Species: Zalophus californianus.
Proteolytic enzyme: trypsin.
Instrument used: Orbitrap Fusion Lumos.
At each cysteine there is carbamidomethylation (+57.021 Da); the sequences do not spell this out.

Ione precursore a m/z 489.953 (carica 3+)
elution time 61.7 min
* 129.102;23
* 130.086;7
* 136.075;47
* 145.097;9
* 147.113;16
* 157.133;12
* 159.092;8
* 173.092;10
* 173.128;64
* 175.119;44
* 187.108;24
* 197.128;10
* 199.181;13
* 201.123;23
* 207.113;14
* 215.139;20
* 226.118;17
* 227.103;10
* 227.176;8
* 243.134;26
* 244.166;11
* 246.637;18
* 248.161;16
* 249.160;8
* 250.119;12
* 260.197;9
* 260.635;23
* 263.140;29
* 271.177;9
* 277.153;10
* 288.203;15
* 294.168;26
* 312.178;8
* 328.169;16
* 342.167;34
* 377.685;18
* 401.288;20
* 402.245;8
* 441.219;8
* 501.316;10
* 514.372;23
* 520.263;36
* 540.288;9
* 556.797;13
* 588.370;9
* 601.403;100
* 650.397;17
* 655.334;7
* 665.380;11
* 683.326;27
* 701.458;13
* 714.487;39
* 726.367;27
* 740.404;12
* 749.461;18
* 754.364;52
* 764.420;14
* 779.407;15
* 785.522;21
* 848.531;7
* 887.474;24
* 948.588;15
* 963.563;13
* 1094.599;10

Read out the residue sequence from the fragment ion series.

A precursor at m/z 489.953 with charge 3+ means a neutral mass of 1466.837 Da.

y ladder as read from the C-terminus, with water plus a proton (19.018) as the base:
y1 175.119: +156.101 = R
y2 288.203: +113.084 = L/I
y3 401.288: +113.085 = L/I
y4 514.372: +113.084 = L/I
y5 601.403: +87.031 = S
y6 714.487: +113.084 = L/I
y7 785.522: +71.035 = A
y8 948.588: +163.066 = Y
From the last y ion up to MH+: 519.26 = unidentified residues

The b ladder begins at 1.007 (a proton) and is read from the N-terminus:
b2 294.168: +293.161 = a gap that fits H + R (order open)
b4 520.263: +226.095 = a gap that fits E + P (order open)
b5 683.326: +163.063 = Y
b6 754.364: +71.038 = A

Putting the steps together: {293.161}{226.095}YALSLLLR. This is not a full sequence. Any L could be I.

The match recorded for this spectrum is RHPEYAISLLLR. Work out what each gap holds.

The gap of 293.161 is RH, calculated 293.160.
The gap of 226.095 is PE, calculated 226.095.
The whole peptide comes to 1466.836 Da, against 1466.837 measured.

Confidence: firm, 99%
Interpreted peaks: immonium Y (136.075); IS-CO internal (173.128); y1 (175.119); b3-H2O^2 (187.108); LL-CO internal (199.181); IS internal (201.123); PE internal (227.103); LL internal (227.176); b4^2 (260.635); y2-NH3 (271.177); y2 (288.203); b2 (294.168); b5^2 (342.167); b6^2 (377.685); y3 (401.288); y4 (514.372); b4 (520.263); y5 (601.403); a5 (655.334); b5 (683.326); y6 (714.487); a6 (726.367); b6 (754.364); y7 (785.522); y8 (948.588)